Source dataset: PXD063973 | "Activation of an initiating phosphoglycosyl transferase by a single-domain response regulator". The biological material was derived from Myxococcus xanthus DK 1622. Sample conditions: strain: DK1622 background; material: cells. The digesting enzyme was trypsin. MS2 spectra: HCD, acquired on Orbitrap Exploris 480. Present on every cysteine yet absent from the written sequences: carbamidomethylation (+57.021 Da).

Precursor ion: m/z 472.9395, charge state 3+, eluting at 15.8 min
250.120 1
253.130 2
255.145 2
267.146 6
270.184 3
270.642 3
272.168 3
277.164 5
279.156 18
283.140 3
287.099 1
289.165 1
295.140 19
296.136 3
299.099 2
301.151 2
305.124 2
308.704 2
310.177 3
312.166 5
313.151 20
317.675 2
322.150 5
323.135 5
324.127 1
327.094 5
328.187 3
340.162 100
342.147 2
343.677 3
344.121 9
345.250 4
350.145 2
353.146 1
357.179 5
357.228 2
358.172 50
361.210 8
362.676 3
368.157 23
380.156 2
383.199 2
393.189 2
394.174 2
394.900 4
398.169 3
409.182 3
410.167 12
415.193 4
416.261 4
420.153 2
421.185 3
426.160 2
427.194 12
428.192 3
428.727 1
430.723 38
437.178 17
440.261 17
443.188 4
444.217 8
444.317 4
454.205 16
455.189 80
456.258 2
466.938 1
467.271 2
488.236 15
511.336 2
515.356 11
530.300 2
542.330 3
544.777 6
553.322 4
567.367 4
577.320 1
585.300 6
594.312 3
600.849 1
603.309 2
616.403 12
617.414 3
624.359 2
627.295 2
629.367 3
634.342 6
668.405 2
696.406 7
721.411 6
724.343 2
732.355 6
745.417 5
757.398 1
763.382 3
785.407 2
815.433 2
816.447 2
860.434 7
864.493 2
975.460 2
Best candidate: SRLPLEPAHIQR, strong, 90%
Modified residues: none; Mass error: -2.2 ppm; Intensity explained: 7%; Backbone bonds with an ion: 6 of 11; Precursor neutral mass: 1415.797 Da
Annotated peaks: 277.16 is y4++, 357.23 is b3, 361.21 is y6++, 416.26 is y3, 466.94 is prec-H2O+++, 467.27 is prec-NH3+++, 553.32 is y4, 567.37 is b5, 624.36 is y5, 696.41 is b6, 721.41 is y6, 864.49 is b8